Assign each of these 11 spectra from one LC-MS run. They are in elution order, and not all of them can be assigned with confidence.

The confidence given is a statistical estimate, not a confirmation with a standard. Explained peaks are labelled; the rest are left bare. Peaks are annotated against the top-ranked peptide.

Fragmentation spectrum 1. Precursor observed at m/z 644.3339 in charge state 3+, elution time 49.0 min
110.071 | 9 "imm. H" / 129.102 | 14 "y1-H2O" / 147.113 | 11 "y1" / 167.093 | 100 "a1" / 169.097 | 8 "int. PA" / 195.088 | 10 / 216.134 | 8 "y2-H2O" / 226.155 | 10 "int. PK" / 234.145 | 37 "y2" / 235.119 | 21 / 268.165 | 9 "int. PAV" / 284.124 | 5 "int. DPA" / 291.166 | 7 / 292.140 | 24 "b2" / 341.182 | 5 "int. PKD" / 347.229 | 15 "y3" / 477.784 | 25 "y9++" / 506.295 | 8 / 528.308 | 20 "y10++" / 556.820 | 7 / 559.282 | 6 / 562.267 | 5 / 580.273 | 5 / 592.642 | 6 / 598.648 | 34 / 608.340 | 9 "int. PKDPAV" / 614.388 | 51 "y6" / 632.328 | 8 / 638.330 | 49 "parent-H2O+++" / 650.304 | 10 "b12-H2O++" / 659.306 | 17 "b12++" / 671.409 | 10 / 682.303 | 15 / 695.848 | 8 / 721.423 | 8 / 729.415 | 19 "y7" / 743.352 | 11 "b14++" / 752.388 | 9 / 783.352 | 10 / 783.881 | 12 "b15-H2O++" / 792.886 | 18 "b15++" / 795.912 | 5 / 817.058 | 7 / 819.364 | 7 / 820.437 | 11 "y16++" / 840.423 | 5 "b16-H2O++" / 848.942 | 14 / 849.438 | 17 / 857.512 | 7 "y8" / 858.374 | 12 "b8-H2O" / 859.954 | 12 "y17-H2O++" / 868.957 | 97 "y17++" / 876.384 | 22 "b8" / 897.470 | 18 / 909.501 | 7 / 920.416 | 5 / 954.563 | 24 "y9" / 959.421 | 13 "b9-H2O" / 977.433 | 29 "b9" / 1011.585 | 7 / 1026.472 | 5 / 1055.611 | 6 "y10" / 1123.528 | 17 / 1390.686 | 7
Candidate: H(+57.02)PPVESGDTPKDPAVISK, low, 45% / HPPVESGD(+57.02)TPKDPAVISK, very low, 15% / HPPVE(+57.02)SGDTPKDPAVISK, very low, 10%
Too few site-determining ions to place the modification firmly.
Neutral mass: 1929.980 Da

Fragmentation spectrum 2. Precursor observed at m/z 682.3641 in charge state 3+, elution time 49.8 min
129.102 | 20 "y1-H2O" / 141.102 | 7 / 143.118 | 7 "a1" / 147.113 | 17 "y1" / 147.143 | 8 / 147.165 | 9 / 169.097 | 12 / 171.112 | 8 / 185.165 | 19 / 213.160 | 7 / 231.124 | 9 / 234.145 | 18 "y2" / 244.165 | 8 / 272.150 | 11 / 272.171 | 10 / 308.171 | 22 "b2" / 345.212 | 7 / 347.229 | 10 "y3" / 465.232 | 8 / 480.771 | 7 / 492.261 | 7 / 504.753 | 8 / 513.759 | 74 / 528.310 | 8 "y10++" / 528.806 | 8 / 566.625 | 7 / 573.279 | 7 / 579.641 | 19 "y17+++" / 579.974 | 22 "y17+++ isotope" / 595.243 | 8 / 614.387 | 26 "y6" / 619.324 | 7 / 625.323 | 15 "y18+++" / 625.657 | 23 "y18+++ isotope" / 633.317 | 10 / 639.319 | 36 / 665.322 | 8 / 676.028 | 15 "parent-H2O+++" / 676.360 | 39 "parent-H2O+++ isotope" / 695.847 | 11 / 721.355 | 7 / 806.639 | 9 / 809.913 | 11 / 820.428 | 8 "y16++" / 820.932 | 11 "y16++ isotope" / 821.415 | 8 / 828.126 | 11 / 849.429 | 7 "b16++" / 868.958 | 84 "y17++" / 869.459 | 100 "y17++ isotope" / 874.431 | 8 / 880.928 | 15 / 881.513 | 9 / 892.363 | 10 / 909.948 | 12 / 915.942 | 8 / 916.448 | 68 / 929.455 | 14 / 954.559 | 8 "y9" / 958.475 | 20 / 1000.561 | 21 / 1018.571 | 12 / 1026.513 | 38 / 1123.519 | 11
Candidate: K(+42.01)HPPVESGDTPKDPAVISK via the M+1 peak, high, 95%
PTMs: acetylation on K1; Chemical formula: C90H146N24O30; Calculated mass: 2043.0637 Da; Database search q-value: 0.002; Protein match: DNA (cytosine-5)-methyltransferase 3A (DNMT3A, Q9Y6K1); Protein positions: 56-74; Neutral mass: 2044.070 Da (M+1 peak)

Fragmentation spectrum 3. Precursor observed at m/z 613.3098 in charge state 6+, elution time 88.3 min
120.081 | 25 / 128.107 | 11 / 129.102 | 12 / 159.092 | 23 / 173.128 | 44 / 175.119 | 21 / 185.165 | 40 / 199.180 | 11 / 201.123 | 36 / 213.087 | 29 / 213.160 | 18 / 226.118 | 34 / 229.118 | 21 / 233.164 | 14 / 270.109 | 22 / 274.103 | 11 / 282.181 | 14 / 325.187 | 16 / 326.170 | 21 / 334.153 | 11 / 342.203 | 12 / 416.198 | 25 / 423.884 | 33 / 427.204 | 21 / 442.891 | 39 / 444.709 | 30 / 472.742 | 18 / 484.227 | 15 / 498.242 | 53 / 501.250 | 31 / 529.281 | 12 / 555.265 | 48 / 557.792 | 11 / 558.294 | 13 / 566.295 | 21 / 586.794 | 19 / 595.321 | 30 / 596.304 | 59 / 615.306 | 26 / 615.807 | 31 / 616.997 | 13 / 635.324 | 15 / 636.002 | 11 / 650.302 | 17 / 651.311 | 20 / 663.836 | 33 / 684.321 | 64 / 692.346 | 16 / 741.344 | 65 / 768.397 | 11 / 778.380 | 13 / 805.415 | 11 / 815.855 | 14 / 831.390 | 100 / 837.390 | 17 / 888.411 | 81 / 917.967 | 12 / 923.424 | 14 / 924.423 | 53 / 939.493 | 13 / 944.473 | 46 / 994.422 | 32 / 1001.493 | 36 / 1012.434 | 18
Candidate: unidentified
Neutral mass: 3673.815 Da

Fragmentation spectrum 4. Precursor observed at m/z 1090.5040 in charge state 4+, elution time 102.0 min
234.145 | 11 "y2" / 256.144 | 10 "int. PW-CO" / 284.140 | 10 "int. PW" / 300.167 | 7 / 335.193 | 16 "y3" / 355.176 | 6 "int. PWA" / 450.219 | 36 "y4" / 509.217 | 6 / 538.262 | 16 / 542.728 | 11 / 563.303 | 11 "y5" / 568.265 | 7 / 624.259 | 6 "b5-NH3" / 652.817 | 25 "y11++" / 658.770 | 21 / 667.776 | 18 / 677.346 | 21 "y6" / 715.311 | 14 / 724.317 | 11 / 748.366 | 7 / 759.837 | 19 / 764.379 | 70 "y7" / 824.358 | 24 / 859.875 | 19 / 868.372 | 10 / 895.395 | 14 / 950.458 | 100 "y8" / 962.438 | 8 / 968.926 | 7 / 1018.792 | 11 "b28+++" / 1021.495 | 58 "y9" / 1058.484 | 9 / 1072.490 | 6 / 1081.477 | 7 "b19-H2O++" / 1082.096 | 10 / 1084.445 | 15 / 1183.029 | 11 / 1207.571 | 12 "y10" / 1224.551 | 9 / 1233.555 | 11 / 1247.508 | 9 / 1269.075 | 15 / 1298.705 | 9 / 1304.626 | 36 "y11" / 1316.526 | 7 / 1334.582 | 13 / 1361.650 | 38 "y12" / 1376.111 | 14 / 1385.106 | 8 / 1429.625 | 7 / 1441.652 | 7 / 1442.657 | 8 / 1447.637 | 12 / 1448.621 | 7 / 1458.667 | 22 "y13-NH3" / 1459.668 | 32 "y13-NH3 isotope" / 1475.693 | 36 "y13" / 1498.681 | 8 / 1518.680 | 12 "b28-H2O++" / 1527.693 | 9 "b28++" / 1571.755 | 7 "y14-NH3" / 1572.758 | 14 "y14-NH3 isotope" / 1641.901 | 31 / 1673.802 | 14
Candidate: NKHM(+15.99)NADTDYSIAEAAFNK(+42.01)GETAMTINGPWAWSNIDTSK via the M+1 peak, low, 40% / NK(+42.01)HM(+15.99)NADTDYSIAEAAFNKGETAMTINGPWAWSNIDTSK via the M+1 peak, low, 40% / NK(+42.01)HMNADTDYSIAEAAFNKGETAM(+15.99)TINGPWAWSNIDTSK via the M+1 peak, very low, 5%
Too few site-determining ions to place the modification firmly.
Protein match: Maltose/maltodextrin-binding periplasmic protein (malE, P0AEX9); Protein positions: 227-265; Neutral mass: 4357.987 Da (M+1 peak)

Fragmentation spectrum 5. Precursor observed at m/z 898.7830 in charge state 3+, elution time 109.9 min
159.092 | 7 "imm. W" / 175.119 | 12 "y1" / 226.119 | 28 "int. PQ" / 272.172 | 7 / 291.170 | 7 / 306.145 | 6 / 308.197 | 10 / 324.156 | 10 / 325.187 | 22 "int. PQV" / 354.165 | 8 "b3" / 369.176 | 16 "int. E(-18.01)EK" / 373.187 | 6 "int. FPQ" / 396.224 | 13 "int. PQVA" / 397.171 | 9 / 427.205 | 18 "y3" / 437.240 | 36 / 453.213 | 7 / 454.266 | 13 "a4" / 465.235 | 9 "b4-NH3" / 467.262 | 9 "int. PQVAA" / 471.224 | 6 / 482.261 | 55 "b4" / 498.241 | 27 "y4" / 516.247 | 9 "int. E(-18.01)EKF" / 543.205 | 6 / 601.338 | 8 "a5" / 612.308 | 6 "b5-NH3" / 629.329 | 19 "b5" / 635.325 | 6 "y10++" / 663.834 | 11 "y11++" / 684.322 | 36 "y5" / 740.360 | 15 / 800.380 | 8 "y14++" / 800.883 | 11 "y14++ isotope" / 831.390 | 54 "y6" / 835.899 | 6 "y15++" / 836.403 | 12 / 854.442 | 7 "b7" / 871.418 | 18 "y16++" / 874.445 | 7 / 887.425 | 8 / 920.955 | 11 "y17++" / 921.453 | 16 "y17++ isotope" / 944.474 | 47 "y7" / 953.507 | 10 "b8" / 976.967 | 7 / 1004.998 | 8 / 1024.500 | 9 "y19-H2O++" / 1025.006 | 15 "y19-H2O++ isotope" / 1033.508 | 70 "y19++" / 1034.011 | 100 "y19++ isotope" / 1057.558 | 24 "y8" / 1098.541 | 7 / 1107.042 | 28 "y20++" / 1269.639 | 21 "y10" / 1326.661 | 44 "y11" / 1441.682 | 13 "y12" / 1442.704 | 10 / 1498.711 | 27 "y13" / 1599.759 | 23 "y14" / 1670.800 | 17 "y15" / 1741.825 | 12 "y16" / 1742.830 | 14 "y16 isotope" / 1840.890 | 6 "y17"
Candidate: LE(-18.01)EKFPQVAATGDGPDIIFWAHDR, very low, 35% / LEE(-18.01)KFPQVAATGDGPDIIFWAHDR, very low, 35%
Too few site-determining ions to place the modification firmly.
Neutral mass: 2693.327 Da

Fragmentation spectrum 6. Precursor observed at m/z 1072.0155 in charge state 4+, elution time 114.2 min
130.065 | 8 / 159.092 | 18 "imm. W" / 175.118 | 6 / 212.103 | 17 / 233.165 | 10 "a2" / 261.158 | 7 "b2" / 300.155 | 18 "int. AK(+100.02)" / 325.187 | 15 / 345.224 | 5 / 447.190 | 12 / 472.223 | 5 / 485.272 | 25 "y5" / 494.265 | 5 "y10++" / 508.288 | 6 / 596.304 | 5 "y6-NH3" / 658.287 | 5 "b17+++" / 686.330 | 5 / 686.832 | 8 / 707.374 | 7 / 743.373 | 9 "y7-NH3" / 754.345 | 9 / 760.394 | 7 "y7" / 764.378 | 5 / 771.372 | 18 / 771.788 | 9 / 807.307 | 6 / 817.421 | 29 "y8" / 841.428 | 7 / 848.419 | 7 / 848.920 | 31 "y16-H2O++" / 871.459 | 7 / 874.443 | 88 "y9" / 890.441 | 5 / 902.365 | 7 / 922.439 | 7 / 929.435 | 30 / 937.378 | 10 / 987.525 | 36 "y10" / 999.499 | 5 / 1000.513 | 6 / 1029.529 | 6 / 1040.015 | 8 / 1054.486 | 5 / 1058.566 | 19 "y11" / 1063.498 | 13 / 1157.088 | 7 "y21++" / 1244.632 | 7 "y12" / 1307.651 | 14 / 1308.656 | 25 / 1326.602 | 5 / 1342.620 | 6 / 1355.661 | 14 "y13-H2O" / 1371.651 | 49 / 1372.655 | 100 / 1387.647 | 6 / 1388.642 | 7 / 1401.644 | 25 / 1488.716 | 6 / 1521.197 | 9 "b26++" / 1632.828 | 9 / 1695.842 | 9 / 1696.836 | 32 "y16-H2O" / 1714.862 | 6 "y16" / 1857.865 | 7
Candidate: LFPVC(+57.02)HDSDESDTAK(+100.02)AVEVQNKPMIEWALGGFQPSGPK, very low, 35%
Neutral mass: 4284.033 Da

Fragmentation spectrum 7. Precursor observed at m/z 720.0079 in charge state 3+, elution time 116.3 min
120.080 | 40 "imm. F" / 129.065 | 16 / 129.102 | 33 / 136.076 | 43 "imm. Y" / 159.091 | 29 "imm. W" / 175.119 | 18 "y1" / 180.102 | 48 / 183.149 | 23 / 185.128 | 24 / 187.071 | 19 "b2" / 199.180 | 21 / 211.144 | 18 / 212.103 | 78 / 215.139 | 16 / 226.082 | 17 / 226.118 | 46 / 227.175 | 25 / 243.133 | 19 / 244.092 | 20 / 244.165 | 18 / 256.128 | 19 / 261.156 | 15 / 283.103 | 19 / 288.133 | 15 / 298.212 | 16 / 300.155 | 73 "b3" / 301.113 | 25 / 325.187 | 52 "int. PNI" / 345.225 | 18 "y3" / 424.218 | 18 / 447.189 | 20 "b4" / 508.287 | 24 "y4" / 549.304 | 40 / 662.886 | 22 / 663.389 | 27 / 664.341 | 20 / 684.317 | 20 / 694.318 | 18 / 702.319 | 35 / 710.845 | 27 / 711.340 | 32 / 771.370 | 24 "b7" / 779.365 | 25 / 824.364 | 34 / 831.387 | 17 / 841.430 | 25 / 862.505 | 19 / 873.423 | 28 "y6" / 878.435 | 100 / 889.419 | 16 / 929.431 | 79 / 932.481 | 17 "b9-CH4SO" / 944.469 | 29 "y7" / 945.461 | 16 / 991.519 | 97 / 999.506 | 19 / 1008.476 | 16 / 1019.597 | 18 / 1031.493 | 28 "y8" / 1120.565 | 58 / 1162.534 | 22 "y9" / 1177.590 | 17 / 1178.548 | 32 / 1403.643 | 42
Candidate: GEIM(+15.99)PNIPQMSAFW(+31.99)YAVR, high, 85%
PTMs: oxidation on M4 and dioxidation on W14; Chemical formula: C97H144N24O28S2; Calculated mass: 2157.0023 Da; Protein match: Maltose/maltodextrin-binding periplasmic protein (malE, P0AEX9); Protein positions: 353-370; Neutral mass: 2157.002 Da

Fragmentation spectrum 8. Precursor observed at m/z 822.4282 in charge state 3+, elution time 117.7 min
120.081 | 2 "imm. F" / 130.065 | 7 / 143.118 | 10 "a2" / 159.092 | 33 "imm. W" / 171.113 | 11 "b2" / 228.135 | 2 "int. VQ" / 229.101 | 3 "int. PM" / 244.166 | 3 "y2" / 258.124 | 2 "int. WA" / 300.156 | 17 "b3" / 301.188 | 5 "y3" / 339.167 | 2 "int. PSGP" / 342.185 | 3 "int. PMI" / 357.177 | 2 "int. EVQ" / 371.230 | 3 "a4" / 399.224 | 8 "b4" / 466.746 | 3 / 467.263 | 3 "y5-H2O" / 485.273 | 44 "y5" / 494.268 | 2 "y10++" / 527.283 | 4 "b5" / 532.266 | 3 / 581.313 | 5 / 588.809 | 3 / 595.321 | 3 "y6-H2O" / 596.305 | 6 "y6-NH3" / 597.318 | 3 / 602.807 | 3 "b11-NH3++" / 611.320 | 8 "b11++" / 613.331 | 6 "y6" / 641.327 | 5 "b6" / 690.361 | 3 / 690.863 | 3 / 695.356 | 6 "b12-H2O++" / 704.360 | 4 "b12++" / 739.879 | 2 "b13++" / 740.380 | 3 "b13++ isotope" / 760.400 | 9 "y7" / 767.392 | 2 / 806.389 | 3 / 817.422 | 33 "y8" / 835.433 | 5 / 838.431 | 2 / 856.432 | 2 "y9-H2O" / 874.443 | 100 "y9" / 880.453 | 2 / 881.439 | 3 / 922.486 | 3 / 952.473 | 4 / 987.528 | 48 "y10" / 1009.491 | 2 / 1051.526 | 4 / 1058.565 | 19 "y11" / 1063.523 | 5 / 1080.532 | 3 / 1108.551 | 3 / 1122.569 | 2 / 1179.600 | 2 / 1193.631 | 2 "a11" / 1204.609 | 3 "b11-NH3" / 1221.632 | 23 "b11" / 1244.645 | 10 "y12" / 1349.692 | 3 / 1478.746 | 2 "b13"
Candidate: AVEVQNKPMIE(-18.01)WALGGFQPSGPK, moderate, 80%
Neutral mass: 2464.263 Da

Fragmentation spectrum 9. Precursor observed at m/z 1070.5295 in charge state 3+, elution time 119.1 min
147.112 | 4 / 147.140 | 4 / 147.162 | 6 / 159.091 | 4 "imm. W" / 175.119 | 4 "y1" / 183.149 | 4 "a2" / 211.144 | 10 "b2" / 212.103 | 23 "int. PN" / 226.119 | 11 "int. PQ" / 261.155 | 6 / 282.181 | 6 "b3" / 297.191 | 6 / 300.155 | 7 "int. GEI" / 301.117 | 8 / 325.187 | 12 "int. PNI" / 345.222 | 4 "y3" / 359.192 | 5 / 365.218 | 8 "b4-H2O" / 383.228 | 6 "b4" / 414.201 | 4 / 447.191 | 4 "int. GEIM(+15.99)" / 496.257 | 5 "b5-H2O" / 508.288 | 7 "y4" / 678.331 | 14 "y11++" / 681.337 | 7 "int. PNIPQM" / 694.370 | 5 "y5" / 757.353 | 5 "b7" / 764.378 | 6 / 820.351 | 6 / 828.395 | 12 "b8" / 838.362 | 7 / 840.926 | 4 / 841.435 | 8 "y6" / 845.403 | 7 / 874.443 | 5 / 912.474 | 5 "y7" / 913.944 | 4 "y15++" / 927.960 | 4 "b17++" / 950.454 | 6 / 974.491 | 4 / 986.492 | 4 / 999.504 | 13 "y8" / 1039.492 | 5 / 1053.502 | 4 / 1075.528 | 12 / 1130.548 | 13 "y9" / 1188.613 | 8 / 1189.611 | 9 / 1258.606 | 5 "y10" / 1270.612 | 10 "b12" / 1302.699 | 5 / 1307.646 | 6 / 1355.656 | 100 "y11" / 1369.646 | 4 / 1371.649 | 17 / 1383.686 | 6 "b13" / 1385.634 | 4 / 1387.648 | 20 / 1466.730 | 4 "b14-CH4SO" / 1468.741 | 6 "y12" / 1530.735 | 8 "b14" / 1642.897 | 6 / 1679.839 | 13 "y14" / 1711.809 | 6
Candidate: (+26.02)-IAATMENAQKGEIM(+15.99)PNIPQMSAFWYAVR, high, 90%
PTMs: an acetaldehyde adduct on the N-terminus and oxidation on M14; Calculated mass: 3208.5508 Da; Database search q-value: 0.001; Protein match: Maltose/maltodextrin-binding periplasmic protein (malE, P0AEX9); Protein positions: 343-370; Neutral mass: 3208.567 Da

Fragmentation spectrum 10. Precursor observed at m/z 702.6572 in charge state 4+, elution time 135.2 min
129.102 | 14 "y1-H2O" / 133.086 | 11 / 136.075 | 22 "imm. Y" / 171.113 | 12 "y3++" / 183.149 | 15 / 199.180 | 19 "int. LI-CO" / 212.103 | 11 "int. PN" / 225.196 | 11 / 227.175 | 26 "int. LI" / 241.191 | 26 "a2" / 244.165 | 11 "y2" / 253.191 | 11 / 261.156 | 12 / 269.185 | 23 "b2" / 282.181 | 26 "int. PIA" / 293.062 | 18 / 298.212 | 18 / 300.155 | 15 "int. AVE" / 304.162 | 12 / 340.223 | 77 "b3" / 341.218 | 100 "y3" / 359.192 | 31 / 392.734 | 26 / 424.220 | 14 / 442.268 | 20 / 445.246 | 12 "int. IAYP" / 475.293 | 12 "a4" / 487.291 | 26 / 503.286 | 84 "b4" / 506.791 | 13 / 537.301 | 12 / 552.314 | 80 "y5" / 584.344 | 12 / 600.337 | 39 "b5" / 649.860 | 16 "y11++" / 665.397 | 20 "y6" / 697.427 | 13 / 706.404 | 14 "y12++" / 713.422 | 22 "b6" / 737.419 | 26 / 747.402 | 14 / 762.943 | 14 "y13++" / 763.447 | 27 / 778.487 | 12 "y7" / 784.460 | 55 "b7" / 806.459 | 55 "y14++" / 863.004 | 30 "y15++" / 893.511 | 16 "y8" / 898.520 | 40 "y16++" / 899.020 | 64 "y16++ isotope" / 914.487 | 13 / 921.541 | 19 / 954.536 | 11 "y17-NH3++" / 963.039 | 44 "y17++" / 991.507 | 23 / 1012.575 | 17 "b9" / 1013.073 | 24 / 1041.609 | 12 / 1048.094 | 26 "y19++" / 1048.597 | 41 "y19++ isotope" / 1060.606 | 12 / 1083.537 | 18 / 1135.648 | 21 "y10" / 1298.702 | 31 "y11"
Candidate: (+42.01)-LIAYPIAVEALSLIYNKDLLPNPPK, moderate, 80%
Neutral mass: 2806.600 Da

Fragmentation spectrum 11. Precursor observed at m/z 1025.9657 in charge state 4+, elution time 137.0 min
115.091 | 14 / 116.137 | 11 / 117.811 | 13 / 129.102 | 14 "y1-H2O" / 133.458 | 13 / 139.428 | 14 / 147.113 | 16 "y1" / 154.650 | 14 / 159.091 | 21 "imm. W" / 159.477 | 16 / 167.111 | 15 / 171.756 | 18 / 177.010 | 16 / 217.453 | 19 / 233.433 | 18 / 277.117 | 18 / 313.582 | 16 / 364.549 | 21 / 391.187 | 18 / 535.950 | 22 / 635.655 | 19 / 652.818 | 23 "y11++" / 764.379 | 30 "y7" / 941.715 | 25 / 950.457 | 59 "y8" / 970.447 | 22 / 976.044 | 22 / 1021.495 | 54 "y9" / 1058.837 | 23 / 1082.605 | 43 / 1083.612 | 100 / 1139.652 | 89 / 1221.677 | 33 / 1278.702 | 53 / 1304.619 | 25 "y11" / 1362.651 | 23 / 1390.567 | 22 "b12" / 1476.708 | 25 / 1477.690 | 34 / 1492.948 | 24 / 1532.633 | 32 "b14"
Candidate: (+42.01)-HMNADTDYSIAEAAFNKGETAMTINGPWAWSNIDTSK via the M+1 peak, low, 45% / HMNADTDYSIAEAAFNK(+42.01)GETAMTINGPWAWSNIDTSK via the M+1 peak, very low, 5% / HMNADTDYSIAEAAFNK(+42.01)GETAMTIN(+0.98)GPWAWSNIDTSK, very low, 5%
Neutral mass: 4099.834 Da (M+1 peak)

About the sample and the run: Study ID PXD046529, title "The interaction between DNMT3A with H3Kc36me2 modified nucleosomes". Taxonomy: Homo sapiens. DNMT3A1(1-427):H3Kc36me2 nucleosome complex cross-linked with EDC/sulfo-NHS, high-MW SDS-PAGE bands excised, trypsin digested, StageTip desalted; EASY-Spray 50 cm C18 nanoLC, Orbitrap Fusion Lumos, DDA, HCD, high/high acquisition. The sample: material: recombinant DNMT3A1 (1-427) in complex with H3Kc36me2 nucleosomes; treatment: EDC/sulfo-NHS cross-linking; extract: gel bands above DNMT3A1 1-427, tryptic digest. The digestion used trypsin. Spectrometer: Orbitrap Fusion Lumos.